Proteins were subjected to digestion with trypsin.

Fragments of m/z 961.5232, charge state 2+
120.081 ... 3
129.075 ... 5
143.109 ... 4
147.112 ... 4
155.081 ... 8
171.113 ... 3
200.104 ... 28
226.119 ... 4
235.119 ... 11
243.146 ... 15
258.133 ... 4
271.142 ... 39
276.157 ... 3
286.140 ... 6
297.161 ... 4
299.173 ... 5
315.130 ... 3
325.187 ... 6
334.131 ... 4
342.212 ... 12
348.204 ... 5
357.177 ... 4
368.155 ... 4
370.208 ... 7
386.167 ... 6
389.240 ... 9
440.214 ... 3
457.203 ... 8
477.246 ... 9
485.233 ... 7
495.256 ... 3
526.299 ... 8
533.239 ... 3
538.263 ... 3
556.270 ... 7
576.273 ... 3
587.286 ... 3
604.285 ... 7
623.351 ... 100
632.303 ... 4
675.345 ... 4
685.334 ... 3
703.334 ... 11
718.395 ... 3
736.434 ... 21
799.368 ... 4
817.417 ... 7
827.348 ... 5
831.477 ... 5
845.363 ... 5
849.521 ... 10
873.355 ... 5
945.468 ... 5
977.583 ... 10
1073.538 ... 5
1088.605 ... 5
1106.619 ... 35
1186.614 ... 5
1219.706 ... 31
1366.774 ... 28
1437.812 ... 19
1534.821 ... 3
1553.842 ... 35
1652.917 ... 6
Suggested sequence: AGAAVDAFIEQLLPHLEK [firm, 99%]
PTMs: none
Elemental formula: C88H140N22O26
Monoisotopic mass: 1921.0309 Da
Cleavages seen: 15 of 17
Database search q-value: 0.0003
Order not shown by the fragments: A1-A3
Matched peaks:
- y1 +K, 147.112
- y2 +E, 276.157
- y3 +L, 389.240
- y4 +H, 526.299
- y5 +P, 623.351
- y6 +L, 736.434
- y7 +L, 849.521
- y8 +Q, 977.583
- y9 +E, 1106.619
- y10 +I, 1219.706
- y11 +F, 1366.774
- y12 +A, 1437.812
- b3 +AGA, 200.104
- b4 +A, 271.142
- b5 +V, 370.208
- b6 +D, 485.233
- b7 +A, 556.270
- b8 +F, 703.334
- b10 +IE, 945.468
- b11 +Q, 1073.538
- b12 +L, 1186.614
- y9-H2O, 1088.605
- y13-H2O, 1534.821
- b7-H2O, 538.263
- b8-H2O, 685.334
- a4, 243.146
- a5, 342.212
- a8, 675.345
- AV internal, 171.113
- PH internal, 235.119
- AVD internal, 286.140
- GAAV internal, 299.173
- LPH internal, 348.204
- AAVD internal, 357.177
- PHLE internal, 477.246
- immonium F, 120.081